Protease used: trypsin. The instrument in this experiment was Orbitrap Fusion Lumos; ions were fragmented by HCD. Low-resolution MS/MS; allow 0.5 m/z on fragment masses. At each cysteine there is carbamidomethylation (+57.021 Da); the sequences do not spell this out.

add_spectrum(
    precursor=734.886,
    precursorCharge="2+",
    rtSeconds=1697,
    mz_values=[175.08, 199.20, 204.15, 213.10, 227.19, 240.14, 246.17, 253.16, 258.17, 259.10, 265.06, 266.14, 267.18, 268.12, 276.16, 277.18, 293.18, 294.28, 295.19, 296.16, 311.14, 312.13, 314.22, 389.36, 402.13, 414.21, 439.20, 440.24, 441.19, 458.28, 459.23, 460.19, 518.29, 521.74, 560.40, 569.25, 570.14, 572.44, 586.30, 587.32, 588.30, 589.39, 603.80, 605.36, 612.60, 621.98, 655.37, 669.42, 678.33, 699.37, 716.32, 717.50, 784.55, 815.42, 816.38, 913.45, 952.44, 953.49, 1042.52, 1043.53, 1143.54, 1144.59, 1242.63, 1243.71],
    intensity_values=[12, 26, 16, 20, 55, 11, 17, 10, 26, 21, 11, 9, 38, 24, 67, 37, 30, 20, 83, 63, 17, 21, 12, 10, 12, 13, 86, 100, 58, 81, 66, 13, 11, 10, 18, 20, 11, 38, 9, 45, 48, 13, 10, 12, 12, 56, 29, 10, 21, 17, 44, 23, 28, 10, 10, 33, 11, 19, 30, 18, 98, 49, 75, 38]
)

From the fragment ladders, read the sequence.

The uncharged mass of the precursor at m/z 734.886 (2+) is 1467.757 Da.

Stepping through the y ions from the C-terminus, beginning from water plus a proton (19.018):
y1 175.08: +156.06 = R
y2 276.16: +101.08 = T
y3 389.36: +113.20 = L/I
y4 518.29: +128.93 = E
y5 655.37: +137.08 = H
y6 784.55: +129.18 = E
y7 913.45: +128.90 = E
y8 1042.52: +129.07 = E
y9 1143.54: +101.02 = T
y10 1242.63: +99.09 = V
Difference between MH+ and the last y ion: 226.13 = possibly E + P, or L/I + L/I (order not shown)

Partial sequence: <gap 226.13>VTEEEHELTR. Any L could be I.

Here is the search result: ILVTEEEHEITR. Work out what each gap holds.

Gap 226.13 -> IL (226.168)
Total: 1467.757 Da calculated, 1467.757 Da from the precursor.

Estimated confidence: 99%
Assigned peaks: 175.08: y(1)+ | 276.16: y(2)+ | 389.36: y(3)+ | 518.29: y(4)+ | 655.37: y(5)+ | 784.55: y(6)+ | 913.45: y(7)+ | 1042.52: y(8)+ | 521.74: y(8)++ | 1143.54: y(9)+ | 572.44: y(9)++ | 1242.63: y(10)+ | 621.98: y(10)++ | 678.33: y(11)++ | 227.19: b(2)+ | 258.17: y(2)-H2O+ | 199.20: a(2)+ | 1043.53: y(8)+ 13C | 1144.59: y(9)+ 13C | 1243.71: y(10)+ 13C